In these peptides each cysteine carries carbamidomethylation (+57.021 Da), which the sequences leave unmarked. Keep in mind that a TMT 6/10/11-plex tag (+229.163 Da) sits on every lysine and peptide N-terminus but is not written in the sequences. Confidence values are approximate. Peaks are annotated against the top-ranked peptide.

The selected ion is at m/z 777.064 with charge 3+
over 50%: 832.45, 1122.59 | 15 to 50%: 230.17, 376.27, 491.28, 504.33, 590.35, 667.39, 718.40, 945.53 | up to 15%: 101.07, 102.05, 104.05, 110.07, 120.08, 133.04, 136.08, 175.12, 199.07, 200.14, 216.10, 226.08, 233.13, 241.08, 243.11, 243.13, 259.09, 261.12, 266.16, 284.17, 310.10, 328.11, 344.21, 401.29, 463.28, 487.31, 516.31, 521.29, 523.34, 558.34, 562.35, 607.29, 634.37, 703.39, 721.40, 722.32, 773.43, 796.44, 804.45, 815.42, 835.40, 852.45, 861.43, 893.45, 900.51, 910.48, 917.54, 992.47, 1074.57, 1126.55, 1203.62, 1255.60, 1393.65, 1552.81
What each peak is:
m/z 376.27: y1 +K
m/z 504.33: y2 +Q
m/z 667.39: y3 +Y
m/z 796.44: y4 +E
m/z 910.48: y5 +N
m/z 1126.55: y7 +SE
m/z 1255.60: y8 +E
m/z 344.21: b1 +N
m/z 491.28: b2 +F
m/z 590.35: b3 +V
m/z 718.40: b4 +Q
m/z 832.45: b5 +N
m/z 945.53: b6 +I
m/z 1074.57: b7 +E
m/z 1203.62: b8 +E
m/z 487.31: y2-NH3
m/z 893.45: y5-NH3
m/z 815.42: b5-NH3
m/z 463.28: a2
m/z 562.35: a3
m/z 804.45: a5
m/z 917.54: a6
m/z 241.08: int. EE-H2O
m/z 243.11: int. QN
m/z 243.13: int. IE
m/z 259.09: int. EE
m/z 101.07: imm(Q)
m/z 102.05: imm(E)
m/z 120.08: imm(F)
m/z 136.08: imm(Y)
m/z 230.17: cleaved tag
Proposed peptide: NFVQNIEESENEYQK
Certainty: 0.99
Formula: C96[13C]8H159N23[15N]2O35
Calculated monoisotopic mass: 2328.1640 Da
Share of listed intensity explained: 61%
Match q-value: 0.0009
Order not shown by the fragments: S9-E10

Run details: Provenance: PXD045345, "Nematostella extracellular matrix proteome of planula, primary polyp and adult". The sample was taken from Nematostella vectensis. The proteins had been digested by trypsin. Mass spectrometer: Q Exactive.